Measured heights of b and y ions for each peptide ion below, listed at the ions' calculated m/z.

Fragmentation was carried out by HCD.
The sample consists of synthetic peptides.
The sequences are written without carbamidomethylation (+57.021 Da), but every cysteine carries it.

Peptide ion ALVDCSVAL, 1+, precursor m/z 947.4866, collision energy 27
185.128	15	b2
203.139	2	y2
284.197	14	b3
302.207	3	y3
389.239	3	y4
399.224	34	b4
549.270	15	y5
559.254	45	b5
646.286	100	b6
664.297	11	y6
745.355	84	b7
763.365	7	y7
816.392	60	b8

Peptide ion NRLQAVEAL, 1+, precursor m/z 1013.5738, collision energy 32
271.151	34	b2
384.235	23	b3
512.294	17	b4
583.331	9	b5
682.399	18	b6
811.442	100	b7
882.479	24	b8
899.531	8	y8

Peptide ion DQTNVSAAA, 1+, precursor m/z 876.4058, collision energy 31
161.092	4	y2
232.129	5	y3
244.093	68	b2
319.161	6	y4
345.140	27	b3
418.230	3	y5
459.183	44	b4
558.252	100	b5
645.284	9	b6
716.321	14	b7
787.358	12	b8

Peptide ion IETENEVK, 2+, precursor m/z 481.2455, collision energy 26
147.113	9	y1
243.134	32	b2
246.181	5	y2
344.182	1	b3
360.182	2	y6^2+
473.224	3	b4
489.267	7	y4
618.309	7	y5
719.357	100	y6
848.400	44	y7